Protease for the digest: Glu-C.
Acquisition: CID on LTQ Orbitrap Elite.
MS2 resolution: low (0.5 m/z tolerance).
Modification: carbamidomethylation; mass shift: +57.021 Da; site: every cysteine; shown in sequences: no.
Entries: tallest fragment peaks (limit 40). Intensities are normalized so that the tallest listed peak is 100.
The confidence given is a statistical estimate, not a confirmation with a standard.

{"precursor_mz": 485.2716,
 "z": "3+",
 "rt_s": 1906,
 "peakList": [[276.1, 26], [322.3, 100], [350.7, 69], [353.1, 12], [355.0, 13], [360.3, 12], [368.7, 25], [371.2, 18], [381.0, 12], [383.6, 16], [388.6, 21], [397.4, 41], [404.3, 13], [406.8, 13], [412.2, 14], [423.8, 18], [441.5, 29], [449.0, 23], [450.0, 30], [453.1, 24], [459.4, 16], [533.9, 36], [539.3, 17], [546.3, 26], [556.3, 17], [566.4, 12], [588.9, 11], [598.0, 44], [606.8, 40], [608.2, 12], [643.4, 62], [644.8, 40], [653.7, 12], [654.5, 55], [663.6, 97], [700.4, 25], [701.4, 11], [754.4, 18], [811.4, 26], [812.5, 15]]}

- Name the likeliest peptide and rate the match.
  1. KLEQGPTGPAAKKE | 99%

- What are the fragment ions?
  {"y2": 276.1, "y6(2+)": 322.3, "y7(2+)": 350.7, "b7-H2O(2+)": 368.7, "b3": 371.2, "b8-H2O(2+)": 397.4, "y3": 404.3, "y9(2+)": 450.0, "b5-NH3": 539.3, "y5": 546.3, "b5": 556.3, "y12(2+)": 606.8, "y6": 643.4, "y13(2+)": 663.6, "y7": 700.4, "y7 13C": 701.4, "b7": 754.4, "b8": 811.4, "b8 13C": 812.5}